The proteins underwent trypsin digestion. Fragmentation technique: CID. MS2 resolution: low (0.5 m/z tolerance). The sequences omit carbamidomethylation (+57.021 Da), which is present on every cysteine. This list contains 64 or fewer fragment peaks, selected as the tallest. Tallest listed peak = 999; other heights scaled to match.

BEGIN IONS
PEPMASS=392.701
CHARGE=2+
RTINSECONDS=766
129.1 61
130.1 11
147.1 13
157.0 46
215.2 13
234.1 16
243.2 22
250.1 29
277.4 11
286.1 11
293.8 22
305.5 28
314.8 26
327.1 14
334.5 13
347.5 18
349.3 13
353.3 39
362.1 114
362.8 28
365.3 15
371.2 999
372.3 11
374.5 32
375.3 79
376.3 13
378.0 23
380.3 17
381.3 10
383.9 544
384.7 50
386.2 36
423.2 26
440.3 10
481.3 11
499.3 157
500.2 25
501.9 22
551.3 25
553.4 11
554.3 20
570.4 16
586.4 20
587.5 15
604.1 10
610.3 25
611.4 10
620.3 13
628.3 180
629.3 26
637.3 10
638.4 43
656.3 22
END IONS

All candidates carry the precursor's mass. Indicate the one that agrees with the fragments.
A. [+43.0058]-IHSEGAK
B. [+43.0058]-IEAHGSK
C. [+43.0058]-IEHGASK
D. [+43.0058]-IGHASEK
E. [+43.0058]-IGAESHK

Answer: C
Compare the matched b and y ions: 7 for A, 10 for B, 13 for C, 7 for D and 8 for E.

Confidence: strong
Identified fragments:
* 383.9 = precursor-H2O^2
* 628.3 = y6
* 499.3 = y5
* 362.1 = y4
* 157.0 = b1
* 638.4 = b6
* 423.2 = b3
* 314.8 = y6^2
* 629.3 = y6 isotope
* 500.2 = y5 isotope
* 551.3 = b5